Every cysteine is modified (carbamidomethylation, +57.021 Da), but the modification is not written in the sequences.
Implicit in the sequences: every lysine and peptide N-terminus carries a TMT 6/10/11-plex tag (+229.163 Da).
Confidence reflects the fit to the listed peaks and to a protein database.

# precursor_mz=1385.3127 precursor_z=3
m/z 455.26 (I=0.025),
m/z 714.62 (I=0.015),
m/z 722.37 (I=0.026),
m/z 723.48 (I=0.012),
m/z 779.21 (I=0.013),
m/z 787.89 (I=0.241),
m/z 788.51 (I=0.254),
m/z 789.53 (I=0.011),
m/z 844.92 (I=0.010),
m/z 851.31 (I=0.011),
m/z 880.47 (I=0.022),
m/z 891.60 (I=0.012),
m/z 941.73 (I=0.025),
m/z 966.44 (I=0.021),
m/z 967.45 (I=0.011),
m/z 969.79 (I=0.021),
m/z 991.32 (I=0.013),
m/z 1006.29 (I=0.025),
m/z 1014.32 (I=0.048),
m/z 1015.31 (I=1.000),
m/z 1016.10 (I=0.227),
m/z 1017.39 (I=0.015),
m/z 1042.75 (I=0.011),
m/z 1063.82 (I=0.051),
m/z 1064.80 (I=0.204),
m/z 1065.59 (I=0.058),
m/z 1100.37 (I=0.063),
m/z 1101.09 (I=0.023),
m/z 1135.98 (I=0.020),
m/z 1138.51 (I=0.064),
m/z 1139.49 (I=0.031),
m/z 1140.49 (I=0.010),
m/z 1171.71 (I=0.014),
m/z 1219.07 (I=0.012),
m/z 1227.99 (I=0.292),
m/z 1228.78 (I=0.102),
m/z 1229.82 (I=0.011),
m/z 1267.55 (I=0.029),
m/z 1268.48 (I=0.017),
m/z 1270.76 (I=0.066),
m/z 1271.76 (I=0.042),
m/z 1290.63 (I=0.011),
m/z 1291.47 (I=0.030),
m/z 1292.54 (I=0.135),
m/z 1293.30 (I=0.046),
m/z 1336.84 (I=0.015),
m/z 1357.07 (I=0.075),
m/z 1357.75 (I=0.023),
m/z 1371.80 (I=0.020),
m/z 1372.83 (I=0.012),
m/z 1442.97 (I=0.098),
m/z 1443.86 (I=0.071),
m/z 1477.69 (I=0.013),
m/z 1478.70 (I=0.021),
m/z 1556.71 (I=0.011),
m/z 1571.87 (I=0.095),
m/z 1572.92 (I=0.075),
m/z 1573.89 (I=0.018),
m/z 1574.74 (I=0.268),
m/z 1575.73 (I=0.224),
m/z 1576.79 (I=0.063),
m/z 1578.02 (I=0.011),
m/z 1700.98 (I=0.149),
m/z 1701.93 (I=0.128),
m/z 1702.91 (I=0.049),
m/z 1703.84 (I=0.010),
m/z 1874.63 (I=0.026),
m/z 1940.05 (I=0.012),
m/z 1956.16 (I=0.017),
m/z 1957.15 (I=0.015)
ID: LGLGIDEDEVTAEEPSAAVPDEIPPLEGDEDASRMEE - 0.90
Monoisotopic mass: 4152.9259 Da
Cleavages seen: 14 of 36
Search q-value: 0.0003
Termini: one end was not made by the enzyme
Order taken from the database: L1-E9, A12-E13, P15-A17, P20-I23, P25-L26, G28-D29, E30-D31, A32-E37
Peak labels:
- 1015.31: y18^2
- 1227.99: y23^2
- 1574.74: y14
- 787.89: y14^2
- 1575.73: y14+i
- 1064.80: y19^2
- 1700.98: b14
- 1292.54: y24^2
- 1701.93: b14+i
- 1442.97: y27^2 or b12
- 1571.87: b13
- 1572.92: b13+i
- 1270.76: b10
- 1138.51: y10
- 1100.37: y20^2
- 1063.82: b19^2
- 1014.32: b18^2
- 1271.76: b10+i
- 1139.49: y10+i
- 1267.55: y11
- 722.37: y6
- 966.44: y8
- 1371.80: b11
- 1268.48: y11+i
- 1171.71: b9
- 1477.69: y13
- 1372.83: b11+i
- 723.48: y6+i
- 967.45: y8+i

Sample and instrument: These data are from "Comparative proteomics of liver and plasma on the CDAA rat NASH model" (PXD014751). organism=Rattus norvegicus. Protease used: trypsin. Instrument and fragmentation method: Orbitrap Fusion Lumos, CID. The fragment scans are low resolution (about ±0.5 m/z).